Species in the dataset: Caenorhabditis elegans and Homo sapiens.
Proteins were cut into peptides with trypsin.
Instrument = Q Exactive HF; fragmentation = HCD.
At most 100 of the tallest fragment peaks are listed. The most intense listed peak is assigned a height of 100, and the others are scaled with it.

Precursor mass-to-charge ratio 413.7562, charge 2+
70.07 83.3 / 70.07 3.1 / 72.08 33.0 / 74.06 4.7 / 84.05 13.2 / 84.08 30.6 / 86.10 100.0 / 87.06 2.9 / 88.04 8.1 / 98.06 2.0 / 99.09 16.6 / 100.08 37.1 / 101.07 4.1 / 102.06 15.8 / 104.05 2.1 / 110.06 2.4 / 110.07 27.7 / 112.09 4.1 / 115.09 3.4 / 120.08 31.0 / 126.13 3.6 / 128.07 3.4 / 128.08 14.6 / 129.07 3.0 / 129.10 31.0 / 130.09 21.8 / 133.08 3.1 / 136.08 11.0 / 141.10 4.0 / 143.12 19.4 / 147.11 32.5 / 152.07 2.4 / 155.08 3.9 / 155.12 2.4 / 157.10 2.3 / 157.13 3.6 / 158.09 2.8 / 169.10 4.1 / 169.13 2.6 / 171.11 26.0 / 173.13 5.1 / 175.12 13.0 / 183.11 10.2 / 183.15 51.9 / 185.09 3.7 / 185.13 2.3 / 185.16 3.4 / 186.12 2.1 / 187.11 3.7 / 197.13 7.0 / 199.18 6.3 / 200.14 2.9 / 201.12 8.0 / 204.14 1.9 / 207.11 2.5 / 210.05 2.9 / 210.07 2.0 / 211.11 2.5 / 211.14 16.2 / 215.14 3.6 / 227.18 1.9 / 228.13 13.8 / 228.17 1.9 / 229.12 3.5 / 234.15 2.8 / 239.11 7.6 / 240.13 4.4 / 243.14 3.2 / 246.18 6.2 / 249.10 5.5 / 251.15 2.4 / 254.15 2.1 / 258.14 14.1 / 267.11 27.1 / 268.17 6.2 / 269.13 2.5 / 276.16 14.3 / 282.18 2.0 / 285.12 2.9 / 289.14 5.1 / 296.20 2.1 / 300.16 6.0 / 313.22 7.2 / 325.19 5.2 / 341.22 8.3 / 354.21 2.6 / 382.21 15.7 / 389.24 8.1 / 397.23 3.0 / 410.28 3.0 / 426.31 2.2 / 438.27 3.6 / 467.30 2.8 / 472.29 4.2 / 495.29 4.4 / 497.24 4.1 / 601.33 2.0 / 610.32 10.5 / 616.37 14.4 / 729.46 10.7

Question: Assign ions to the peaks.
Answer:
| m/z | ion |
|---|---|
| 147.11 | y_1 |
| 276.16 | y_2 |
| 389.24 | y_3 |
| 616.37 | y_6 |
| 729.46 | y_7 |
| 211.14 | b_2 |
| 268.17 | b_3 |
| 325.19 | b_4 |
| 438.27 | b_5 |
| 129.10 | y_1-H2O |
| 130.09 | y_1-NH3 |
| 258.14 | y_2-H2O |
| 183.15 | a_2 |
| 410.28 | a_5 |
| 228.13 | internal LGG |
| 341.22 | internal LGGI |
| 70.07 | imm P |
| 84.05 | imm E-H2O |
| 84.08 | imm K-NH3 |
| 86.10 | imm L/I |
| 102.06 | imm E |

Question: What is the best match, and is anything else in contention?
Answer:
- PLGGILEK (almost certain)

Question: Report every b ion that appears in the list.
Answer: b2, b3, b4 and b5.